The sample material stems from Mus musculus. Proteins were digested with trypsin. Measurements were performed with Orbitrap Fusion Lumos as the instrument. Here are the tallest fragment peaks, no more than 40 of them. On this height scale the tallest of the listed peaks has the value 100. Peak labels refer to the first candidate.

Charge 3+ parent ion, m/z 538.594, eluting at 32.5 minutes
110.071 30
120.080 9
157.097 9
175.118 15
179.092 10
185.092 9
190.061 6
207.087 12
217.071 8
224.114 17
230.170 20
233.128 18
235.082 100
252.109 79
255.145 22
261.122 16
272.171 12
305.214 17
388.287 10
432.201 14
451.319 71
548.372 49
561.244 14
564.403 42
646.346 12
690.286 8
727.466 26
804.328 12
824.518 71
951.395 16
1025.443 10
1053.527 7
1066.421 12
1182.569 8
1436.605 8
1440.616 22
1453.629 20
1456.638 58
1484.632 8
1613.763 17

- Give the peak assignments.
  120.080: immonium F
175.118: y1
255.145: y2-NH3
272.171: y2
305.214: cleaved tag
432.201: y3
561.244: y4
646.346: b3-NH3
690.286: y5
804.328: y6
951.395: y7
1053.527: b6
1066.421: y8
1182.569: b7
1613.763: p

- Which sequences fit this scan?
  [+304.2071]-SRDFNEEC[+57.0215]PR
Match confidence: 99%

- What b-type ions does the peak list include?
  b6 and b7.